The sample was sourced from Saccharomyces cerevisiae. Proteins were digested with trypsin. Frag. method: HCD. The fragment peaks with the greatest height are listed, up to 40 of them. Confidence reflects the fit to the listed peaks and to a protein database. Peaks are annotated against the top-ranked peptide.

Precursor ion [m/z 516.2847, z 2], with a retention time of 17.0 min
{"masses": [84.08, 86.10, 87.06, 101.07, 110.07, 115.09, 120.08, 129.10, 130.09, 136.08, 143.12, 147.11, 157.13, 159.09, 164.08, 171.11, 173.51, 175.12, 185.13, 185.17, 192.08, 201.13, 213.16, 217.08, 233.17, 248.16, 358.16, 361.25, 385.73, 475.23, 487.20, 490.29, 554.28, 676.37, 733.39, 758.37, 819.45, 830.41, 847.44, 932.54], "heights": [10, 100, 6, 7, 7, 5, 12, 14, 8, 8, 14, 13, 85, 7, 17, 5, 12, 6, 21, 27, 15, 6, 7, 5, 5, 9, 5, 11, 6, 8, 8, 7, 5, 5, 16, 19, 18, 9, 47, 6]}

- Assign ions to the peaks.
  * 147.11 = y1 +K
* 248.16 = y2 +T
* 361.25 = y3 +L
* 490.29 = y4 +E
* 676.37 = y5 +W
* 733.39 = y6 +G
* 847.44 = y7 +N
* 185.13 = b2 +AI
* 129.10 = y1-H2O
* 130.09 = y1-NH3
* 830.41 = y7-NH3
* 157.13 = a2
* 358.16 = int. NGW
* 487.20 = int. NGWE
* 84.08 = K-NH3 immonium
* 86.10 = L/I immonium
* 87.06 = N immonium
* 159.09 = W immonium

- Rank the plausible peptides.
    AINGWELTK (firm)

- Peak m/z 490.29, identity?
  Peak at m/z 490.29, assigned y4: the last 4 residues (ELTK), charge 1+.

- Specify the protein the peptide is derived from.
  Large ribosomal subunit protein uL22A (RPL17A, P05740), residues 35 to 43; the same sequence is also encoded elsewhere (other genes: 1).

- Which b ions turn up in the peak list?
  b2.

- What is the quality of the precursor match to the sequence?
  By calculation the m/z is 516.2796, which means an error of +9.8 ppm.